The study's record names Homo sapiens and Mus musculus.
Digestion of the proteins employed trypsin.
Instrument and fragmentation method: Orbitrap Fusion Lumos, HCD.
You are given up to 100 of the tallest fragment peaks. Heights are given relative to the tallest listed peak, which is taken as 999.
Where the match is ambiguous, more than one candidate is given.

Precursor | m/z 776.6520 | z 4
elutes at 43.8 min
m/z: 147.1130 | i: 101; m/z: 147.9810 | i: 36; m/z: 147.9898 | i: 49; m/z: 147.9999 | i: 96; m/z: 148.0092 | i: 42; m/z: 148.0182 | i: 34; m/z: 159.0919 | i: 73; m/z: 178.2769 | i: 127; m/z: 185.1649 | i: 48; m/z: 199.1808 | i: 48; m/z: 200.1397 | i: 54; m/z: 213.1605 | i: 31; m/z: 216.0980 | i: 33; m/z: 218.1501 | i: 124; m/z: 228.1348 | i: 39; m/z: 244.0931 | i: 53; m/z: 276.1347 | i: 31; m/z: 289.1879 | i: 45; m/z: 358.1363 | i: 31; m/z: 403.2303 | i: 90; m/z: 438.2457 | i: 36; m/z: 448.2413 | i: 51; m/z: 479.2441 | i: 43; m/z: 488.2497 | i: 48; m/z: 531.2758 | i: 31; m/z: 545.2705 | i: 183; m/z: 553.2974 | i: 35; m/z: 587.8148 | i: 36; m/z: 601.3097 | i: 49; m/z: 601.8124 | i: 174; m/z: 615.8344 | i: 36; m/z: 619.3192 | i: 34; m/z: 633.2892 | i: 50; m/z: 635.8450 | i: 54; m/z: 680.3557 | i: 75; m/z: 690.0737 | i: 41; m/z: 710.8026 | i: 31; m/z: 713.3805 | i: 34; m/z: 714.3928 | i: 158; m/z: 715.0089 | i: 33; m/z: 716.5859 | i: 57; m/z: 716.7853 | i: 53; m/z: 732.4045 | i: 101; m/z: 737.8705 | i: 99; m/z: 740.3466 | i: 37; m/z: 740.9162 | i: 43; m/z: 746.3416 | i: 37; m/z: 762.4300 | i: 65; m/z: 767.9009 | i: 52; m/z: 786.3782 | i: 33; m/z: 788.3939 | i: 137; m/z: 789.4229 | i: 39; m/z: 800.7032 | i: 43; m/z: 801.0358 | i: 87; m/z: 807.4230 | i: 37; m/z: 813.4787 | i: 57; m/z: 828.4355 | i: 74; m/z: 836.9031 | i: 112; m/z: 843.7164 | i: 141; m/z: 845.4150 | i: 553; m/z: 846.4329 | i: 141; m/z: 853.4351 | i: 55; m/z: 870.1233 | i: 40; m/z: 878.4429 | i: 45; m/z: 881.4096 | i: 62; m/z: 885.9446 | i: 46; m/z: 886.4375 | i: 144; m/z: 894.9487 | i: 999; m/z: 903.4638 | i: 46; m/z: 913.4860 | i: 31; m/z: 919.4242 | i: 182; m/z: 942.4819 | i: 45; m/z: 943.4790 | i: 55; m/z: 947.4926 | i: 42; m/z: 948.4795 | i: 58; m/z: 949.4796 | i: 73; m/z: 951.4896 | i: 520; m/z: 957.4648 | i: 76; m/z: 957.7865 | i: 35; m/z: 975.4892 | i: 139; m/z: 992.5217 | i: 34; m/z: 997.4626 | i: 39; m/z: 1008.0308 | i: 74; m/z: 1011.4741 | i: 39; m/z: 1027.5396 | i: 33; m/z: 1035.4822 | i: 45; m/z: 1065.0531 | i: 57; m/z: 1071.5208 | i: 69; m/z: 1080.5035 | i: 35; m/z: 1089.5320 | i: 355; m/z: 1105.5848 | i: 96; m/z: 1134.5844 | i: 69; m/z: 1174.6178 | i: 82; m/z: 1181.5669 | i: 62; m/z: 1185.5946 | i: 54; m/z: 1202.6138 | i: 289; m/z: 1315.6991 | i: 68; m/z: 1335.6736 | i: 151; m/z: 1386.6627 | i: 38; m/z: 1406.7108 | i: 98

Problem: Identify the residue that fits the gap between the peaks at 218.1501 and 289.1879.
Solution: The gap is 71.0378, which matches alanine (A), residue mass 71.0371.

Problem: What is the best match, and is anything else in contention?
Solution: EAVRYINENLIVNTDELGRDC(cam)LINAAK - 99%

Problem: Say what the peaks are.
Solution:
ion	m/z
y1	147.1130
y2	218.1501
y3	289.1879
y4	403.2303
y7	789.4229
y11^2	615.8344
y12^2	680.3557
y13^2	737.8705
y14^2	788.3939
y15^2	845.4150
y16^2	894.9487
y17^2	951.4896
y18^2	1008.0308
y19^2	1065.0531
b5	619.3192
b6	732.4045
b8	975.4892
b8^2	488.2497
b9	1089.5320
b9^2	545.2705
b10	1202.6138
b10^2	601.8124
b11	1315.6991
y2-H2O	200.1397
y8-H2O	886.4375
y15-NH3^2	836.9031
y16-H2O^2	885.9446
y17-H2O^2	942.4819
b4-H2O	438.2457
b5-H2O	601.3097
b6-H2O	714.3928
b7-H2O	828.4355
b8-H2O^2	479.2441
b9-H2O	1071.5208
b10-NH3	1185.5946
a8	947.4926
a10	1174.6178
internal IV-CO	185.1649
internal IV	213.1605
internal NT	216.0980
internal IN	228.1348
internal NE	244.0931
internal NEN	358.1363

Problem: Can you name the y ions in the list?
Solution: y1, y2, y3, y4, y7, y11, y12, y13, y14, y15, y16, y17, y18 and y19.

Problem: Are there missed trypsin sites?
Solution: The peptide has 2, after R4 and R19.